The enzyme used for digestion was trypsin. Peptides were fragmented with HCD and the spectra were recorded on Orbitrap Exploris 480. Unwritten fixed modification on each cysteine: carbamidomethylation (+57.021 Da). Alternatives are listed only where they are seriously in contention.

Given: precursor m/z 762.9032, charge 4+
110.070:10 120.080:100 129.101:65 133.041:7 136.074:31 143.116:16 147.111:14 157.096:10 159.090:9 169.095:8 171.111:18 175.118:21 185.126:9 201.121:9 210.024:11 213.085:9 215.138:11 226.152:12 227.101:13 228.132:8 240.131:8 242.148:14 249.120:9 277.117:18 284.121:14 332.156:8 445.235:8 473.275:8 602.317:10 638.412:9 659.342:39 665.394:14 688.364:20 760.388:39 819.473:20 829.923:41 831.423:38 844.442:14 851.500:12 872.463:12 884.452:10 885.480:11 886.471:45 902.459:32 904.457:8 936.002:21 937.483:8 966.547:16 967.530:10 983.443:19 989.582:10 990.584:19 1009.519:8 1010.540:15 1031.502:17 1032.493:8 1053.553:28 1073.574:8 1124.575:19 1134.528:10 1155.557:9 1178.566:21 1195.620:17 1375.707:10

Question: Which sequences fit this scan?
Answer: PKVTVLPHETLCPEGLVFEAATGENLAR (very strong)

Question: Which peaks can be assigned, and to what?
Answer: 110.07 H immonium; 120.08 F immonium; 133.04 C(cam) immonium; 143.12 int GL-28; 171.11 int GL; 175.12 y1; 185.13 int LA; 201.12 int VT; 215.14 int TL; 226.15 b2; 227.10 int PE; 228.13 int NL; 249.12 int FE-28; 277.12 int FE; 284.12 int PEG; 473.28 y4; 602.32 y5; 638.41 b6; 659.34 y6; 688.36 b12^2; 760.39 y7; 829.92 b15^2; 831.42 y8; 884.45 y9-18; 886.47 b16^2; 902.46 y9; 936.00 b17^2; 1009.52 b18^2; 1031.50 y10; 1178.57 y11; 1195.62 b22^2; 1375.71 b12

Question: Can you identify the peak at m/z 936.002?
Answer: The m/z 936.002 peak is b17^2, meaning the first 17 residues (PKVTVLPHETLCPEGLV), charge 2+.

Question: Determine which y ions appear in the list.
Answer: y1, y4, y5, y6, y7, y8, y9, y10 and y11.